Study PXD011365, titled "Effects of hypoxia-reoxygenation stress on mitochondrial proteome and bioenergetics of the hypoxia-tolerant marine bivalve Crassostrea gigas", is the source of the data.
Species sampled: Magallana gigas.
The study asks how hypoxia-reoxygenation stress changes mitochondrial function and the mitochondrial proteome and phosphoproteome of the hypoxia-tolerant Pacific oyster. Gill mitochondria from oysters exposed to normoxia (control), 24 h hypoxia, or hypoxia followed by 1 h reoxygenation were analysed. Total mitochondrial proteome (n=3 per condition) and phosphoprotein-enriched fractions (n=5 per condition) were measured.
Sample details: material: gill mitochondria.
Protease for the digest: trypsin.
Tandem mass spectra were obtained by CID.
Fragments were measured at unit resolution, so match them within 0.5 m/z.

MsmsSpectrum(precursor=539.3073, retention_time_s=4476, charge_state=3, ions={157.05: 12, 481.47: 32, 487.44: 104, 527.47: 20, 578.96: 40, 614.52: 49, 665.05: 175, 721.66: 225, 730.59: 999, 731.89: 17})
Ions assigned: 730.59 y6 or y13++, 721.66 y13-H2O++, 665.05 y12++, 487.44 y13+++, 614.52 y11++, 578.96 y10++, 481.47 y13-H2O+++, 157.05 b2
Candidate sequences:
#1 GVMTAVEVVVENLKK | very likely
PTMs: none
Theoretical neutral mass: 1614.9015 Da
Mass error: -0.9 ppm
Explained intensity: 98%
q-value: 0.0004